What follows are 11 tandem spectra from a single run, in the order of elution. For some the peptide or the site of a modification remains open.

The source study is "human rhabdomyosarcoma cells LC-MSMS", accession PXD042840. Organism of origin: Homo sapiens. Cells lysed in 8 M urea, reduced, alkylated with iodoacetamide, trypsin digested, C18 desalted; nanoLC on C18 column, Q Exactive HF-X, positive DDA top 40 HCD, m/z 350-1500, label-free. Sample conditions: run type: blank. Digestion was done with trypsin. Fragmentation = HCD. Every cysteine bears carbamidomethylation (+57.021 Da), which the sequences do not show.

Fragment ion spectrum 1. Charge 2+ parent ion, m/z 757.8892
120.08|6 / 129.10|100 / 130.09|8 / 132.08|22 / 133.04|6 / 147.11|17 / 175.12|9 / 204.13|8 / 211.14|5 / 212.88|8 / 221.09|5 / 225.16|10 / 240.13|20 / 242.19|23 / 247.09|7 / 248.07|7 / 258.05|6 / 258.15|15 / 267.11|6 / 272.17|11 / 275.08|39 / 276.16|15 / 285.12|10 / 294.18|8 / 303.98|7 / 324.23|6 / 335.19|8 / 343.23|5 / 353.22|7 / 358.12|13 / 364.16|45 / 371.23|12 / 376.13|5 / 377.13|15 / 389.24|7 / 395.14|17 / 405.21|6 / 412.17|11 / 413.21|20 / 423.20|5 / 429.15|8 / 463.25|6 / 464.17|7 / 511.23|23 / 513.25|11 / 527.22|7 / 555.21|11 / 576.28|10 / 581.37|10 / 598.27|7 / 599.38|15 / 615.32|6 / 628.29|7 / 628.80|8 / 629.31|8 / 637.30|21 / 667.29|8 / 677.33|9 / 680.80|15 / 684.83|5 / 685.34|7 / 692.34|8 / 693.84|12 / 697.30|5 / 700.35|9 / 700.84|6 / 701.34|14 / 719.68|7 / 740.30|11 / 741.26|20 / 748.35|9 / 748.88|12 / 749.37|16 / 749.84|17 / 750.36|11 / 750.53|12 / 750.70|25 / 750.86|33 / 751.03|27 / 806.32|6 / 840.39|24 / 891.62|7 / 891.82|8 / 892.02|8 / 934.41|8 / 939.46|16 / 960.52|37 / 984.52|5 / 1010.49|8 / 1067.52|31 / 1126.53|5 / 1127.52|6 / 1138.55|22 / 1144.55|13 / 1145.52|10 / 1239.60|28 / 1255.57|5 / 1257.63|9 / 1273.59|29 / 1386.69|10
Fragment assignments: nothing assigned
Candidates: not identified
Observed mass: 1513.764 Da

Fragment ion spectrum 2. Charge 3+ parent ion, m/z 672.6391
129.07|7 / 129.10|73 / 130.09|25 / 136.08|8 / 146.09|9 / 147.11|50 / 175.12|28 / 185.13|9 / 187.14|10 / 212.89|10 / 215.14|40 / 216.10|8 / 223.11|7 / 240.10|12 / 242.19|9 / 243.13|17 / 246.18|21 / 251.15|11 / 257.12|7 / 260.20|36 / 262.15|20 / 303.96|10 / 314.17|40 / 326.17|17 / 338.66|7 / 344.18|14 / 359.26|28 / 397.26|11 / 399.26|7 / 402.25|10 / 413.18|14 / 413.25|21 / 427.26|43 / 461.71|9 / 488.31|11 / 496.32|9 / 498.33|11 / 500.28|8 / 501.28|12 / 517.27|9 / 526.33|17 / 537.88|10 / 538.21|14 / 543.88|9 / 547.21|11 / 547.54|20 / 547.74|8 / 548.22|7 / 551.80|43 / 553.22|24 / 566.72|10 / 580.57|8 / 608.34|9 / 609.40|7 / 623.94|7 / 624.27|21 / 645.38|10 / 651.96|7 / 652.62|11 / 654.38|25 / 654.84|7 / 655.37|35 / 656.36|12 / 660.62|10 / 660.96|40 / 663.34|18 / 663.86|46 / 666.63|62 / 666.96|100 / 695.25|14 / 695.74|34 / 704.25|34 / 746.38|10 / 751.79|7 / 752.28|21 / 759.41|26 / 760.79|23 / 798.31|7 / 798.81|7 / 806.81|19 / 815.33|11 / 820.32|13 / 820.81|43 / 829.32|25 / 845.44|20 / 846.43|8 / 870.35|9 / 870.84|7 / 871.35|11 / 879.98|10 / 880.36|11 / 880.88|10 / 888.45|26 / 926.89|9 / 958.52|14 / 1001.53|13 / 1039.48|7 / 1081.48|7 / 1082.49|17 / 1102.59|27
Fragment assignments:
| m/z | ion |
|---|---|
| 147.11 | y1 +K |
| 260.20 | y2 +L |
| 359.26 | y3 +V |
| 496.32 | y4 +H |
| 609.40 | y5 +I |
| 461.71 | y7^2 +CD(+37.96) |
| 547.74 | y9^2 +GD |
| 257.12 | b2 +QQ |
| 704.25 | b12^2 |
| 760.79 | b13^2 +I |
| 829.32 | b14^2 +H |
| 129.10 | y1-H2O |
| 130.09 | y1-NH3 |
| 242.19 | y2-H2O |
| 240.10 | b2-NH3 |
| 338.66 | b6-H2O^2 |
| 695.25 | b12-H2O^2 |
| 695.74 | b12-NH3^2 |
| 751.79 | b13-H2O^2 |
| 752.28 | b13-NH3^2 |
| 820.32 | b14-H2O^2 |
| 820.81 | b14-NH3^2 |
| 870.35 | b15-NH3^2 |
| 926.89 | b16-NH3^2 |
| 666.63 | p-H2O^3 |
| 666.96 | p-NH3^3 |
Candidates:
* QQTQHAVEGDCDIHVLK, carrying a potassium ion in place of a proton (+37.956 Da) at an undetermined site: 90%
Protein's organism: Bos taurus
Observed mass: 2014.895 Da

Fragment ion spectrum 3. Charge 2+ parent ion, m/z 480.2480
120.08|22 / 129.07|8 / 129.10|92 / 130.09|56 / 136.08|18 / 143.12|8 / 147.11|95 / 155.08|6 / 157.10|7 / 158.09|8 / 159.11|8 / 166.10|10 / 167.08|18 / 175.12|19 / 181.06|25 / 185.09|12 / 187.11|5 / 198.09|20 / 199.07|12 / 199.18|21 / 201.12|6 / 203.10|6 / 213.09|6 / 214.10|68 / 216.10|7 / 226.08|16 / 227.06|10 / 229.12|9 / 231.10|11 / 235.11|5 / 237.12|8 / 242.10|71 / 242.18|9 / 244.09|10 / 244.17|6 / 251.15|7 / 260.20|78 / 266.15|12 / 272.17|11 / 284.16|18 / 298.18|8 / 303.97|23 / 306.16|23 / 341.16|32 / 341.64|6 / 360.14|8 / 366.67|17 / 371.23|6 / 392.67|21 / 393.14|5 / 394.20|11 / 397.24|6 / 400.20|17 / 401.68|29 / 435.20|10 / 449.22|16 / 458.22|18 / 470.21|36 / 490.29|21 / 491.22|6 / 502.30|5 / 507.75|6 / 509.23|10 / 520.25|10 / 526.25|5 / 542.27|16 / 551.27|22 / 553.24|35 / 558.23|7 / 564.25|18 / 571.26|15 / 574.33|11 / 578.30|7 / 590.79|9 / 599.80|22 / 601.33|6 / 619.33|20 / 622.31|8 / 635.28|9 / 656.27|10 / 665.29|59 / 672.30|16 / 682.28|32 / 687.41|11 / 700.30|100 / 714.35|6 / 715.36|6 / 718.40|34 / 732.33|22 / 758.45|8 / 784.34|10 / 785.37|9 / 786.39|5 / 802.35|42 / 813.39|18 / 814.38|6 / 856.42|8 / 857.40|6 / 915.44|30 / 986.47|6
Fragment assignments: nothing assigned
Candidates: unidentified
Observed mass: 958.481 Da

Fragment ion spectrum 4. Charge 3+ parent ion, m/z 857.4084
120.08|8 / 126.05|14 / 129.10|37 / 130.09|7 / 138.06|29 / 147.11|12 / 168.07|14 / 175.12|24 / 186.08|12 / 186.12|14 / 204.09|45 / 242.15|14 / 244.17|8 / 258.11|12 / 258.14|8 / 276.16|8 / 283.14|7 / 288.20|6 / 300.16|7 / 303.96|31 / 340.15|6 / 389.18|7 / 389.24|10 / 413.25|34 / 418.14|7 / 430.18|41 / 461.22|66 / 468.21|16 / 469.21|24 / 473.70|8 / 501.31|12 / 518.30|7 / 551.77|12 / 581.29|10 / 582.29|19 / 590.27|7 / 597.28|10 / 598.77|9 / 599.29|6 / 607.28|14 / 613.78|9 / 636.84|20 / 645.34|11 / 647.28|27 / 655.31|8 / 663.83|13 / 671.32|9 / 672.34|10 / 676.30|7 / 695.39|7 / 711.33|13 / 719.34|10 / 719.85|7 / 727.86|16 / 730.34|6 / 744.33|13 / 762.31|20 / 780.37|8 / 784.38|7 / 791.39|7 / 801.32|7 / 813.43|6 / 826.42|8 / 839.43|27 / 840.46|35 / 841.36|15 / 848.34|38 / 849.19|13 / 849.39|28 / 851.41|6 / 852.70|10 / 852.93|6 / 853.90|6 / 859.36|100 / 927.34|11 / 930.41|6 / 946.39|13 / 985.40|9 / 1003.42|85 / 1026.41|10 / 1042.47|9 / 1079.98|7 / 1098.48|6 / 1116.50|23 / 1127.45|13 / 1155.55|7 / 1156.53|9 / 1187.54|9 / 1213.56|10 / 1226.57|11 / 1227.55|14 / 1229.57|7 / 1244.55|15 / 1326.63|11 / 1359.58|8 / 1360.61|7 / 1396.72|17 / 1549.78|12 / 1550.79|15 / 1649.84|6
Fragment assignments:
| m/z | ion |
|---|---|
| 147.11 | y1 +K |
| 461.22 | y4 +PCG |
| 590.27 | y5 +E |
| 647.28 | y6 +G |
| 762.31 | y7 +N(+0.98) |
| 859.36 | y8 +P |
| 430.18 | y8^2 |
| 946.39 | y9 +S |
| 473.70 | y9^2 |
| 1003.42 | y10 +G |
| 1116.50 | y11 +L |
| 1244.55 | y12 +Q |
| 413.25 | b4 |
| 1213.56 | b11 |
| 607.28 | b11^2 |
| 1326.63 | b12 +L |
| 663.83 | b12^2 |
| 727.86 | b13^2 +Q |
| 129.10 | y1-H2O |
| 130.09 | y1-NH3 |
| 186.12 | y2-H2O |
| 985.40 | y10-H2O |
| 1098.48 | y11-H2O |
| 613.78 | y12-H2O^2 |
| 598.77 | b11-NH3^2 |
| 655.31 | b12-NH3^2 |
| 719.34 | b13-NH3^2 |
| 1549.78 | b14-H2O |
| 851.41 | p-H2O^3 |
| 242.15 | QL internal |
| 258.11 | EQ internal |
| 258.14 | LGS internal |
| 283.14 | PGQ internal |
| 418.14 | CEQ internal |
| 1550.79 | b14-H2O iso1 |
Candidates:
* IGKNPGQTCEQLQLGSPN(+0.98)GEPCGK: 99%
Molecular formula: C105H172N32O39S2
Mass error: +5.2 ppm
Share of listed intensity explained: 46%
Backbone bonds with an ion: 12 of 23
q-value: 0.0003
Protein's organism: Homo sapiens
Observed mass: 2569.203 Da
Order not fixed by the main ion series: I1-N4, P5-Q11, P21-G23

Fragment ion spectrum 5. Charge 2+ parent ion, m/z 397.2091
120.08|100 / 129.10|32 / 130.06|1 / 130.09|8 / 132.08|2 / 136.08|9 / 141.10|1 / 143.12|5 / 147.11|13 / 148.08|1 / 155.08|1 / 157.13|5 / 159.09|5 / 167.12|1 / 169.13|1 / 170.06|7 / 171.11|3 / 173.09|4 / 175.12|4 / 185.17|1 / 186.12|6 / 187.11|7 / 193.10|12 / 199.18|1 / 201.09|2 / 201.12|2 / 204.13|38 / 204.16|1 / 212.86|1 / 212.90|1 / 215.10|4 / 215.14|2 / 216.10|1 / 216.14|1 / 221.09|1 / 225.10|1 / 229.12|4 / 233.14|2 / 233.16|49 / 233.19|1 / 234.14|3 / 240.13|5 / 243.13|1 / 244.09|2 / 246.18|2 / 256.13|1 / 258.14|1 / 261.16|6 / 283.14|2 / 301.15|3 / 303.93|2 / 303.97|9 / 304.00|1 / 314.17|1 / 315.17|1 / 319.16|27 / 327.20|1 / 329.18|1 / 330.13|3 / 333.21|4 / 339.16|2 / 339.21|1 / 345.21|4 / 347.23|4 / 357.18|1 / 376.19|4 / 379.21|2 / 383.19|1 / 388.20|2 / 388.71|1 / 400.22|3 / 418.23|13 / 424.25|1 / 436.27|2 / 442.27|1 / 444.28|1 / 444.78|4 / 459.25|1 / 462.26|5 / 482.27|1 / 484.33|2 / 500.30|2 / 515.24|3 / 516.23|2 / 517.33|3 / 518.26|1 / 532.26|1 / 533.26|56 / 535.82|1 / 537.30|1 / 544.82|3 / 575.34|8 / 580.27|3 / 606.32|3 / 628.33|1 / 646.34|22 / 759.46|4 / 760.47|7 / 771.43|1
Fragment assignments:
| m/z | ion |
|---|---|
| 147.11 | y1 +K |
| 234.14 | y2 +S |
| 418.23 | y4 +TT(-18.01) |
| 533.26 | y5 +D |
| 646.34 | y6 +I |
| 261.16 | b2 +FI |
| 376.19 | b3 +D |
| 129.10 | y1-H2O |
| 130.09 | y1-NH3 |
| 400.22 | y4-H2O |
| 515.24 | y5-H2O |
| 516.23 | y5-NH3 |
| 628.33 | y6-H2O |
| 233.16 | a2 |
| 388.20 | p-H2O^2 |
| 201.12 | ID-CO internal |
| 229.12 | ID internal |
| 120.08 | F immonium |
Candidates:
* FIDTT(-18.01)SK: 45%
* FIDT(-18.01)TSK: 40%
Observed mass: 792.404 Da

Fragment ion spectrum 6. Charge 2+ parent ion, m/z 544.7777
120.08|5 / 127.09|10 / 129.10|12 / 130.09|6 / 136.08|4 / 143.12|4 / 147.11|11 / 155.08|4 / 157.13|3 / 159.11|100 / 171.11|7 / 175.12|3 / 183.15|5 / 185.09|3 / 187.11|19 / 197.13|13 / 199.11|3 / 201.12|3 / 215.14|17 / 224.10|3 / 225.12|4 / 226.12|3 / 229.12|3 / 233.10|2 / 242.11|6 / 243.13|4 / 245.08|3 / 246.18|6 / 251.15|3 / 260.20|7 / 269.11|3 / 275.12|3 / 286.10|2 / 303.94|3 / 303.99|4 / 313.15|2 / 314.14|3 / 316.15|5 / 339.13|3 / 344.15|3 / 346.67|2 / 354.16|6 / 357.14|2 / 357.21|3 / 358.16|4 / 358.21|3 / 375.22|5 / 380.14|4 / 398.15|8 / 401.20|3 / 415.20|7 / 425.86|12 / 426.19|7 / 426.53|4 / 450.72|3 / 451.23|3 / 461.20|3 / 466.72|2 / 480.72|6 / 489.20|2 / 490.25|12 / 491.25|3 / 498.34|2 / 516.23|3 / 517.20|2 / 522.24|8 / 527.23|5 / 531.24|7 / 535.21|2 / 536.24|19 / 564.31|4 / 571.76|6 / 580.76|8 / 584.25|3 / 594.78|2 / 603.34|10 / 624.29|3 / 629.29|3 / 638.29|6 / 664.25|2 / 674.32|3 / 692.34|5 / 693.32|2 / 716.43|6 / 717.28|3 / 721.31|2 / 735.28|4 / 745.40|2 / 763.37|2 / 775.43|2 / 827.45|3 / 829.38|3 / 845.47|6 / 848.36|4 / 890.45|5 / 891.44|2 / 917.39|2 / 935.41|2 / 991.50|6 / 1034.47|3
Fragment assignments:
| m/z | ion |
|---|---|
| 147.11 | y1 +K |
| 260.20 | y2 +I |
| 375.22 | y3 +D |
| 490.25 | y4 +D |
| 603.34 | y5 +L |
| 775.43 | y7 +AT |
| 890.45 | y8 +D |
| 991.50 | y9 +T |
| 199.11 | b2 +PT |
| 314.14 | b3 +D |
| 129.10 | y1-H2O |
| 130.09 | y1-NH3 |
| 357.21 | y3-H2O |
| 171.11 | a2 |
Candidates:
* PTDATLDDIK: 90%
Molecular formula: C46H77N11O19
Mass error: +1.0 ppm
Share of listed intensity explained: 16%
Backbone bonds with an ion: 8 of 9
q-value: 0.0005
Protein's organism: Homo sapiens
Observed mass: 1087.541 Da
Specificity: one end was not made by the enzyme
Order not fixed by the main ion series: A4-T5

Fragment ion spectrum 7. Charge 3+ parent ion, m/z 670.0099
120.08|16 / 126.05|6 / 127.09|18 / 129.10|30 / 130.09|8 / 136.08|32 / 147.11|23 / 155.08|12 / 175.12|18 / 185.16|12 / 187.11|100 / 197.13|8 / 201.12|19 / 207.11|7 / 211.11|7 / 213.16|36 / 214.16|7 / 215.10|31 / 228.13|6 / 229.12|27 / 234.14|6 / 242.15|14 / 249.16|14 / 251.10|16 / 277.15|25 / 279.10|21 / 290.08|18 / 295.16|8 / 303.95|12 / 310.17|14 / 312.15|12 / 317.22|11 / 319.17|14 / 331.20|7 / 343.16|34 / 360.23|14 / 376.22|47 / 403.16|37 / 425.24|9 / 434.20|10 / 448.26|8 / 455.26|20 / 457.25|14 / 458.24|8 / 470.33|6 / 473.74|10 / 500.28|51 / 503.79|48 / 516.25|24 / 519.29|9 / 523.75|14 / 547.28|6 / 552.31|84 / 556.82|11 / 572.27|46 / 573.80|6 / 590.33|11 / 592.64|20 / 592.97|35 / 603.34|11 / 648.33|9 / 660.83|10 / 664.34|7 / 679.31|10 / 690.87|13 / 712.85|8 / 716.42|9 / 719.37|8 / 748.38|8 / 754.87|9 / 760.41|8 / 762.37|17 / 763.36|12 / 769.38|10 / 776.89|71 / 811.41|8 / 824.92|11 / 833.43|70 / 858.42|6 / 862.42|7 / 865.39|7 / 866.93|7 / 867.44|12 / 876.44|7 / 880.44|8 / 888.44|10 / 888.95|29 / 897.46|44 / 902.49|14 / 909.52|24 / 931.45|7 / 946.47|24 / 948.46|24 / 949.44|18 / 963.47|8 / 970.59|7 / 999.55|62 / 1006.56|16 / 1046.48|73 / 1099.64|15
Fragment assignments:
| m/z | ion |
|---|---|
| 147.11 | y1 +K |
| 234.14 | y2 +S |
| 760.41 | y6 |
| 946.47 | y8 +GE |
| 473.74 | y8^2 |
| 573.80 | y10^2 +TV |
| 748.38 | y13^2 +D(+21.98)IV |
| 776.89 | y14^2 +G |
| 833.43 | y15^2 +I |
| 897.46 | y16^2 +Q |
| 215.10 | b2 +DV |
| 343.16 | b3 +Q |
| 763.36 | b7 |
| 862.42 | b8 +V |
| 963.47 | b9 +T |
| 931.45 | b17^2 |
| 129.10 | y1-H2O |
| 130.09 | y1-NH3 |
| 824.92 | y15-NH3^2 |
| 888.44 | y16-H2O^2 |
| 888.95 | y16-NH3^2 |
| 187.11 | a2 |
| 664.34 | p-NH3^3 |
Candidates:
* DVQIGDIVTVGECRPLSK and a sodium ion in place of a proton (+21.982 Da), position not fixed by the fragments: 90%
Protein's organism: Homo sapiens
Observed mass: 2007.008 Da

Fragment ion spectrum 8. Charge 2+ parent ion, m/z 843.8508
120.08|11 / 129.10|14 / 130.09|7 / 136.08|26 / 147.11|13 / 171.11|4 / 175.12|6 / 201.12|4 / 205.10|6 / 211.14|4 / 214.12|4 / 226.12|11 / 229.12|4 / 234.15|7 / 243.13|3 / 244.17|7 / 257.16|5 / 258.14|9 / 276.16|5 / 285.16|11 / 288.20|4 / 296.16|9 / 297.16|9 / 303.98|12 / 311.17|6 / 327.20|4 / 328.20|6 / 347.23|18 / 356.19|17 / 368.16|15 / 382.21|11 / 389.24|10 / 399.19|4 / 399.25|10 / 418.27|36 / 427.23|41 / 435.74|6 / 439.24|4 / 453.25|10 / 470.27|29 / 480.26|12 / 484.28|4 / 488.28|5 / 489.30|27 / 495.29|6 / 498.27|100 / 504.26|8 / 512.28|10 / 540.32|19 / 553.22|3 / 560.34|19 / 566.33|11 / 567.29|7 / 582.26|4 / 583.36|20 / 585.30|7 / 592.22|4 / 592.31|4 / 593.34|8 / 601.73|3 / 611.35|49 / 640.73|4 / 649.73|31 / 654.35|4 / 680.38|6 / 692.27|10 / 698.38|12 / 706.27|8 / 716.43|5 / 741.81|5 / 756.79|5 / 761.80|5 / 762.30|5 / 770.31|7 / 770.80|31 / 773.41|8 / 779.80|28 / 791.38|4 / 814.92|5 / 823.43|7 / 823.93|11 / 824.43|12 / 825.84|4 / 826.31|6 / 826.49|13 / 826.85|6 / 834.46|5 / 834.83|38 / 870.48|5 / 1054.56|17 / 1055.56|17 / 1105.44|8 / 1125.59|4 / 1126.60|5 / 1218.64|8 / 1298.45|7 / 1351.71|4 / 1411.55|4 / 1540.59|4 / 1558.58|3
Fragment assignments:
| m/z | ion |
|---|---|
| 147.11 | y1 +K |
| 276.16 | y2 +E |
| 389.24 | y3 +L |
| 504.26 | y4 +D |
| 791.38 | y7 +SAE |
| 1105.44 | y9 +FE(+37.95) |
| 553.22 | y9^2 |
| 741.81 | y12^2 +YVD |
| 770.31 | y13^2 +G |
| 205.10 | b2 +FG |
| 368.16 | b3 +Y |
| 582.26 | b5 +VD |
| 1298.45 | b11 |
| 1411.55 | b12 +L |
| 1540.59 | b13 +E |
| 129.10 | y1-H2O |
| 130.09 | y1-NH3 |
| 258.14 | y2-H2O |
| 601.73 | y10-H2O^2 |
| 761.80 | y13-NH3^2 |
| 834.83 | p-H2O^2 |
| 120.08 | F immonium |
| 136.08 | Y immonium |
| 762.30 | y13-NH3^2 iso1 |
Candidates:
* FGYVDFESAEDLEK + a calcium ion in place of two protons (+37.947 Da) (site open): 75%
Observed mass: 1685.687 Da

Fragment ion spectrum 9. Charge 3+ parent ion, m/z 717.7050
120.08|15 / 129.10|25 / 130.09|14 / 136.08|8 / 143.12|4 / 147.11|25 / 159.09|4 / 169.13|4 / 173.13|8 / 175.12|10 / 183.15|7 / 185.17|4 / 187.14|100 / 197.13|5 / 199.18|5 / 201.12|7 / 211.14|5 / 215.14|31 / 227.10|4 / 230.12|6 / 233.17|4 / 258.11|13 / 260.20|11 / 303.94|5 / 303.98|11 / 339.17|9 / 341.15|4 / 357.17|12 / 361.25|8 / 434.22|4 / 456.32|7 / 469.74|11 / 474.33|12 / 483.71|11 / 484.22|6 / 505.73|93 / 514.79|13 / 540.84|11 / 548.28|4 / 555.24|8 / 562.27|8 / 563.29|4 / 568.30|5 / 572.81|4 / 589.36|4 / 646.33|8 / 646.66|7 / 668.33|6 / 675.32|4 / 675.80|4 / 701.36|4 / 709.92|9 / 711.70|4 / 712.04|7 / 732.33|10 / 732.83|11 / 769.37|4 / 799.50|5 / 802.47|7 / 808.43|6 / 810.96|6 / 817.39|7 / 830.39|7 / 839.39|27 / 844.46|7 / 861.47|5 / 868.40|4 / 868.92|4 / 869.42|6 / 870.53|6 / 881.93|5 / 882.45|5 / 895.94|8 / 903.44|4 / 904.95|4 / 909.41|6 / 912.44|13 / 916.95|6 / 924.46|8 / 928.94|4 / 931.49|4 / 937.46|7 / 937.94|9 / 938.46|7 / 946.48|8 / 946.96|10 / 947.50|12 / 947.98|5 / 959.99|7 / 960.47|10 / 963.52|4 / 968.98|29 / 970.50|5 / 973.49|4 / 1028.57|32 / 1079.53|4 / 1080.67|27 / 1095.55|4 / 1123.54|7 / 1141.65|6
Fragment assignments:
| m/z | ion |
|---|---|
| 147.11 | y1 +K |
| 260.20 | y2 +L |
| 361.25 | y3 +T |
| 474.33 | y4 +I |
| 589.36 | y5 +D |
| 802.47 | y7 +NV |
| 1028.57 | y9 +PE |
| 514.79 | y9^2 |
| 1141.65 | y10 +I |
| 868.92 | y15^2 |
| 912.44 | y16^2 +S |
| 968.98 | y17^2 +L |
| 215.14 | b2 +TI |
| 1123.54 | b10 |
| 129.10 | y1-H2O |
| 130.09 | y1-NH3 |
| 456.32 | y4-H2O |
| 903.44 | y16-H2O^2 |
| 959.99 | y17-H2O^2 |
| 960.47 | y17-NH3^2 |
| 197.13 | b2-H2O |
| 187.14 | a2 |
| 1095.55 | a10 |
| 711.70 | p-H2O^3 |
| 712.04 | p-NH3^3 |
| 341.15 | PEN internal |
| 869.42 | y15^2 iso1 |
Candidates:
* TILSNQTVDIPENVDITLK + a potassium ion in place of a proton (+37.956 Da) (site open): 90%
Protein's organism: Homo sapiens
Observed mass: 2150.093 Da

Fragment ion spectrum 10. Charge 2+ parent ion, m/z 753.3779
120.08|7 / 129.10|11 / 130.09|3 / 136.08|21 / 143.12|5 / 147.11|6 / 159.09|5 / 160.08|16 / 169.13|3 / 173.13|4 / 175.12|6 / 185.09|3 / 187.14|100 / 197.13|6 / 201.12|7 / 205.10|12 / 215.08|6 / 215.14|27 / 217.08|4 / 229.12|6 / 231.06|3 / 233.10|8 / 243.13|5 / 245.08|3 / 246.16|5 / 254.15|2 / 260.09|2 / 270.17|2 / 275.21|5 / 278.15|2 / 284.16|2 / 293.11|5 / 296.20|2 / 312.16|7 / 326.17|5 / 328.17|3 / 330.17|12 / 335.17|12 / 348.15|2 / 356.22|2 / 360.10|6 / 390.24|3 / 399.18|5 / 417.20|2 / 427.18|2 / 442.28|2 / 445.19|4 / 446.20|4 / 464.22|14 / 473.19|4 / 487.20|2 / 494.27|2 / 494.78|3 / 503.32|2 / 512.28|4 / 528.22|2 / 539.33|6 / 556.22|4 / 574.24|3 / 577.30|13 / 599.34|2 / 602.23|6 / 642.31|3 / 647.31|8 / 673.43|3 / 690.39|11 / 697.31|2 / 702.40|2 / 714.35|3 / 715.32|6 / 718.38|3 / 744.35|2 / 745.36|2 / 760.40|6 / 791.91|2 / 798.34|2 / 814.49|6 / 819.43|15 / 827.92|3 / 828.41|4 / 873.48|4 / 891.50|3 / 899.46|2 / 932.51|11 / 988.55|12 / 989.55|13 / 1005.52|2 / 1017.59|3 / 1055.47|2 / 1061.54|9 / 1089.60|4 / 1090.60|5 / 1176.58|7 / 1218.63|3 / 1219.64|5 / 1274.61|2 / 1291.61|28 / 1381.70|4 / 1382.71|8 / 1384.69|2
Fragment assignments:
| m/z | ion |
|---|---|
| 147.11 | y1 +K |
| 278.15 | y2 +M |
| 335.17 | y3 +G |
| 464.22 | y4 +E |
| 577.30 | y5 +I |
| 690.39 | y6 +I |
| 819.43 | y7 +E |
| 932.51 | y8 +L |
| 1176.58 | y10 +DE |
| 1291.61 | y11 +N(+0.98) |
| 215.14 | b2 +TL |
| 330.17 | b3 +N(+0.98) |
| 445.19 | b4 +D |
| 574.24 | b5 +E |
| 129.10 | y1-H2O |
| 130.09 | y1-NH3 |
| 446.20 | y4-H2O |
| 197.13 | b2-H2O |
| 312.16 | b3-H2O |
| 427.18 | b4-H2O |
| 556.22 | b5-H2O |
| 798.34 | b7-H2O |
| 187.14 | a2 |
| 417.20 | a4 |
| 201.12 | LN(+0.98)-CO internal |
| 217.08 | DE-CO internal |
| 229.12 | LN(+0.98) internal |
| 231.06 | N(+0.98)D internal |
| 243.13 | EL internal |
| 245.08 | DE internal |
| 356.22 | LEI internal |
| 360.10 | N(+0.98)DE internal |
| 473.19 | LN(+0.98)DE internal |
| 487.20 | DELE internal |
Candidates:
* TLN(+0.98)DELEIIEGMK: 99%
Molecular formula: C64H108N14O25S
Mass error: +5.4 ppm
Share of listed intensity explained: 53%
Backbone bonds with an ion: 11 of 12
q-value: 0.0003
Protein's organism: Homo sapiens
Observed mass: 1504.741 Da
Order not fixed by the main ion series: T1-L2

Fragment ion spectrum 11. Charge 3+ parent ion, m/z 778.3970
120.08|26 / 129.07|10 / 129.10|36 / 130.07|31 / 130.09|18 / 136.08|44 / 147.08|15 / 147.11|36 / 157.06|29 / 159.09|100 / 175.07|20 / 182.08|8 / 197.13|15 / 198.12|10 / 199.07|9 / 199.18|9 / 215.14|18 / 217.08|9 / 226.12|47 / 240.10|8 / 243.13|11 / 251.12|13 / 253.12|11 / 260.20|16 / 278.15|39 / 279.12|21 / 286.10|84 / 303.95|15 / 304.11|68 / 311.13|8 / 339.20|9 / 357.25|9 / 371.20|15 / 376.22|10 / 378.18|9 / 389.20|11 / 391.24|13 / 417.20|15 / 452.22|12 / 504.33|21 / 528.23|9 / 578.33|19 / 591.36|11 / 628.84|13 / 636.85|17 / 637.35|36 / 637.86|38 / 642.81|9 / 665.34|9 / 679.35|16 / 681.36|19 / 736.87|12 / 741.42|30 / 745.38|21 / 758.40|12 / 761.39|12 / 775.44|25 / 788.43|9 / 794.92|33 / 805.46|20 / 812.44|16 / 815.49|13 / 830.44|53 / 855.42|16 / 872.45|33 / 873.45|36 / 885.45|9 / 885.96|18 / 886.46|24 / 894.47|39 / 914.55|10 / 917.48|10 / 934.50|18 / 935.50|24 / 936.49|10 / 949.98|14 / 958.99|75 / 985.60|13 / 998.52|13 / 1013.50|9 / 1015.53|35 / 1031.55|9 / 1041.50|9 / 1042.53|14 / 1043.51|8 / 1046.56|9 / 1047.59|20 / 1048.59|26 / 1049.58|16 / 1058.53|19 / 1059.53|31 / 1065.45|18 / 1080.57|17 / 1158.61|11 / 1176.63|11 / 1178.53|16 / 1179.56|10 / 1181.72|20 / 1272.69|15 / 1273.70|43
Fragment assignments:
| m/z | ion |
|---|---|
| 147.11 | y1 +K |
| 278.15 | y2 +M |
| 391.24 | y3 +L |
| 504.33 | y4 +L |
| 775.44 | y7 +GVD |
| 1046.56 | y9 +RN(+0.98) |
| 681.36 | y12^2 +SLD |
| 745.38 | y13^2 +Q |
| 794.92 | y14^2 +V |
| 830.44 | y15^2 +A |
| 894.47 | y16^2 +Q |
| 958.99 | y17^2 +E |
| 1015.53 | y18^2 +I |
| 175.07 | b2 +SS |
| 304.11 | b3 +E |
| 417.20 | b4 +I |
| 129.10 | y1-H2O |
| 130.09 | y1-NH3 |
| 758.40 | y7-NH3 |
| 872.45 | y8-H2O |
| 873.45 | y8-NH3 |
| 628.84 | y11-H2O^2 |
| 736.87 | y13-NH3^2 |
| 885.45 | y16-H2O^2 |
| 885.96 | y16-NH3^2 |
| 949.98 | y17-H2O^2 |
| 157.06 | b2-H2O |
| 286.10 | b3-H2O |
| 528.23 | b5-H2O |
| 1041.50 | b10-H2O |
| 147.08 | a2 |
| 389.20 | a4 |
| 886.46 | y16-NH3^2 iso1 |
Candidates:
* SSEIEQAVQSLDRN(+0.98)GVDLLMK: 85%
Molecular formula: C97H165N27O37S
Mass error: +4.8 ppm
Share of listed intensity explained: 43%
Backbone bonds with an ion: 14 of 20
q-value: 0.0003
Protein's organism: Homo sapiens
Observed mass: 2332.169 Da
Order not fixed by the main ion series: S10-D12, R13-N14, G15-D17